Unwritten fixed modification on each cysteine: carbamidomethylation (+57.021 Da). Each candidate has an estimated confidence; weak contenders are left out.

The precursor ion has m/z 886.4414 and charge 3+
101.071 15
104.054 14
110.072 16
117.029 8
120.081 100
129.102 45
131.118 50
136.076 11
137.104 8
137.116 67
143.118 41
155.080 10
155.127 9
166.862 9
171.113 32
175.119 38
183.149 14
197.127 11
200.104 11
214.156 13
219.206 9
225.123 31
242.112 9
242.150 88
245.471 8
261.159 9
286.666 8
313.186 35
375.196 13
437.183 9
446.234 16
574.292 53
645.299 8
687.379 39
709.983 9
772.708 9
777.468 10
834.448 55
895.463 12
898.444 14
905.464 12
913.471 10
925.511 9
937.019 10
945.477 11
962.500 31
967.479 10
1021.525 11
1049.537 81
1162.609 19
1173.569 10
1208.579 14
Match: IQASTMAFKQ[Deamidated]MEQISQFLQAAER (toss-up) / IQASTMAFKQMEQ[Deamidated]ISQFLQAAER (toss-up)
From protein: Transgelin-2 (TAGLN2, P37802); Protein positions: 80-102; Measured neutral mass: 2656.302 Da
Fragment matches, assuming the first:
imm(F) 120.081
b2 242.150
y9 1049.537
y7 834.448
y5 574.292
y6 687.379
y1 175.119
b3 313.186
b2-NH3 225.123
y8 962.500
y10 1162.609
y4 446.234
imm(Q) 101.071
imm(M) 104.054
y21 2+ 1208.579
a2 214.156
y3 375.196
QA internal 200.104
y8-NH3 945.477
FL internal 261.159

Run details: Sample species: Homo sapiens. Recorded for this sample: strain: MCF-7; material: cell lysate; method: SILAC, Q Exactive; silac pair: MCF-7 vs MCF-7 control. enzyme=trypsin. Fragmentation method: HCD.